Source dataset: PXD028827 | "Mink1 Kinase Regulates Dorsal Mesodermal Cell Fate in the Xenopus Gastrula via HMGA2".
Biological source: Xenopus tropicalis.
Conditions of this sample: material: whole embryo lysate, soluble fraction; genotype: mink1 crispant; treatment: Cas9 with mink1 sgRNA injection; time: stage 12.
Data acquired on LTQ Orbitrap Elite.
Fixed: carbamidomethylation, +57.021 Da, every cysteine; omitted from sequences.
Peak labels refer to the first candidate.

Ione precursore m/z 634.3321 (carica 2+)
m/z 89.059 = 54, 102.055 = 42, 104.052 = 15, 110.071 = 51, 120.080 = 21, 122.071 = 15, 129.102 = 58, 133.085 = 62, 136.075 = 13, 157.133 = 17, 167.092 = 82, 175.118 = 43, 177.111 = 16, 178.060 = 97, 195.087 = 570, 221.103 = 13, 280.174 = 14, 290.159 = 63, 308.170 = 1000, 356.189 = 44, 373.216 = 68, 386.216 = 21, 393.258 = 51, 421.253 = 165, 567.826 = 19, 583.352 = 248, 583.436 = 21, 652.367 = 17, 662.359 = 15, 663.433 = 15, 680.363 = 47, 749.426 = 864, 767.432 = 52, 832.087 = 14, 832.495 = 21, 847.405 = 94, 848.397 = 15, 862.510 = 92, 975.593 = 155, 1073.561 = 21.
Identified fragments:
- y1, 175.12
- y3, 373.22
- y5, 583.35
- y7, 847.41
- y9, 1073.56
- b2, 195.09
- b3, 308.17
- b4, 421.25
- y3-NH3, 356.19
- y7-H3PO4, 749.43
- y8-H3PO4, 862.51
- y9-H3PO4, 975.59
- b3-H2O, 290.16
- a2, 167.09
- a3, 280.17
- a4, 393.26
- imm. H, 110.07
- y7 isotope, 848.40
Top hit: GHLIPS(+79.97)PLPTR
P(correct): 99%
Mods: phosphorylation on S6
Molecular formula: C54H91N16O17P
Calculated mass: 1266.6486 Da
Precursor mass error: +0.8 ppm
Cleavages seen: 6 of 10
Stretches of unproven order: G1-H2, P5-S6, P7-L8, P9-T10